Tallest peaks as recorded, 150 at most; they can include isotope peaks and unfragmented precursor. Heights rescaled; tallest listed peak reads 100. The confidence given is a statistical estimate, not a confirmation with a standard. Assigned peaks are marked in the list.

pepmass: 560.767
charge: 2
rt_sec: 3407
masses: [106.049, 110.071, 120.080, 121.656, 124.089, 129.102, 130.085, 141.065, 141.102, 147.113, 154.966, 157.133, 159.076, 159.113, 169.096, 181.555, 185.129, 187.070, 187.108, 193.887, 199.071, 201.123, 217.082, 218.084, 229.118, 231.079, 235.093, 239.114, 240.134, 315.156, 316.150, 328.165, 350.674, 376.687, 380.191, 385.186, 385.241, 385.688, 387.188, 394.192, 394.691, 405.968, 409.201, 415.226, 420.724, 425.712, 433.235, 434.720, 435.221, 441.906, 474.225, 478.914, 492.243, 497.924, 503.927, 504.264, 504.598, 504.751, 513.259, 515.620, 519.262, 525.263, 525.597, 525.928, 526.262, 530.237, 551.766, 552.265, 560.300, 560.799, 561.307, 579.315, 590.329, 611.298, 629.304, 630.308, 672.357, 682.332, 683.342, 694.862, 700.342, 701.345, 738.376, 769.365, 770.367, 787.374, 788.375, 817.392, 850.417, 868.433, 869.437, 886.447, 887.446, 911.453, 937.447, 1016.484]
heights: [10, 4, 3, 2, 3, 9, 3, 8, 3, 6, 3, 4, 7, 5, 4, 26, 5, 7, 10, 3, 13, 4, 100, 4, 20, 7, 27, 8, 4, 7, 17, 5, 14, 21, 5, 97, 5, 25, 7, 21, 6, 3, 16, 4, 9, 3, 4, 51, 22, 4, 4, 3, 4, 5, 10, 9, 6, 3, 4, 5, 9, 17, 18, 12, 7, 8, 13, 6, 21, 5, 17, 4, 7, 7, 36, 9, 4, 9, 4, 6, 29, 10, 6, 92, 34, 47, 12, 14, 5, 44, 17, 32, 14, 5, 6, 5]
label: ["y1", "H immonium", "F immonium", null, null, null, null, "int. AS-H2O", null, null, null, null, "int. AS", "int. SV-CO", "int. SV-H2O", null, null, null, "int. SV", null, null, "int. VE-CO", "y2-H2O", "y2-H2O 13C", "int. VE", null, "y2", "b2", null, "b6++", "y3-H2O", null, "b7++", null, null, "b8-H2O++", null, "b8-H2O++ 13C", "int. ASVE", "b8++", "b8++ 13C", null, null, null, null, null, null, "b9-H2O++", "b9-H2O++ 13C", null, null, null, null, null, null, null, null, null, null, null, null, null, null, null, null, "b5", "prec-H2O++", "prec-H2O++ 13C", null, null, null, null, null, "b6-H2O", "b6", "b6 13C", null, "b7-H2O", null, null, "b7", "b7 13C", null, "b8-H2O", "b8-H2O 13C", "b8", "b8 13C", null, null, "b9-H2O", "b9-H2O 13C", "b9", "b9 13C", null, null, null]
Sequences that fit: {"HTFSGVASVES": "99%"}
Elemental formula: C48H73N13O18 | Theoretical neutral mass: 1119.5197 Da | Intensity explained: 69% | Cleavages seen: 7 of 10 | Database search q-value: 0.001 | Protein: Alpha-2-HS-glycoprotein (AHSG, P12763) | Residues: 313-323 | Organism: Bos taurus | Precursor neutral mass: 1119.519 Da | Cleavage: one end was not made by the enzyme

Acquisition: The sample derives from Mus musculus. The sample: strain: immortalized bone-marrow-derived macrophages (iBMDM); material: cells; genotype: AOAH knockout; treatment: Pam3CSK4 priming then transfected Kdo2-lipid A (double stimulation); time: 6 h priming then 24 h transfection. Peptides were produced with trypsin as the protease. Which instrument and fragmentation? LTQ Orbitrap Elite and HCD.